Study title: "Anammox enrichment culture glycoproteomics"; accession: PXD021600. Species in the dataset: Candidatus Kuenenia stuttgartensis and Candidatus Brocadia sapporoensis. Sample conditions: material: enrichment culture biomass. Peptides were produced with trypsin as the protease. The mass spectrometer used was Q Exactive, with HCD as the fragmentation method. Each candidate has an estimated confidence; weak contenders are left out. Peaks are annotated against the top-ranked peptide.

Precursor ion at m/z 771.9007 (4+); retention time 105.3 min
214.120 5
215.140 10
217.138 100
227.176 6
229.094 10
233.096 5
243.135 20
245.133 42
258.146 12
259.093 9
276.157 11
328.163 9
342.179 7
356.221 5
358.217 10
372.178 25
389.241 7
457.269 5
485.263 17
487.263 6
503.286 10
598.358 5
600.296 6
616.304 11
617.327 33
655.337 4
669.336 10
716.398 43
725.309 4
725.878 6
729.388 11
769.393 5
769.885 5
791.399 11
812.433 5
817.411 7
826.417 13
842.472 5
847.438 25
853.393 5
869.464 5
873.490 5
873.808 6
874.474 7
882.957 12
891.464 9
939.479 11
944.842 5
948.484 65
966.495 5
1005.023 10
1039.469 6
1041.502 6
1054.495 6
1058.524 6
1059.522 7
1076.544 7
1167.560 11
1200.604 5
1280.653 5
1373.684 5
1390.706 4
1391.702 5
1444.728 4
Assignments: 276.157 y2; 389.241 y3; 503.286 y4; 617.327 y5; 716.398 y6; 847.438 y7; 948.484 y8; 1076.544 y9; 1390.706 y12; 245.133 b2; 358.217 b3; 487.263 b4; 616.304 b5; 729.388 b6; 842.472 b7; 1444.728 b12; 791.399 b13^2+; 891.464 b15^2+; 1005.023 b17^2+; 258.146 y2-H2O; 600.296 y5-NH3; 1059.522 y9-NH3; 1373.684 y12-NH3; 939.479 b16-H2O^2+; 217.138 a2; 214.120 int(VN); 215.140 int(LE-CO); 227.176 int(LL); 229.094 int(NN); 233.096 int(TM); 243.135 int(LE); 259.093 int(EE); 328.163 int(VNN); 342.179 int(NNI); 356.221 int(LLE); 372.178 int(LEE); 485.263 int(LLEE); 1391.702 y12 isotope
Possible peptides:
* MLLEEILKSEEEHLSNLQTMVNNIEK (99%)
Modifications: none
Molecular formula: C132H222N34O46S2
Precursor mass error: +7.1 ppm
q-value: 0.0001
Neutral mass: 3083.574 Da
Order not fixed by the main ion series: M1-L2, K8-E12, N16-L17, E25-K26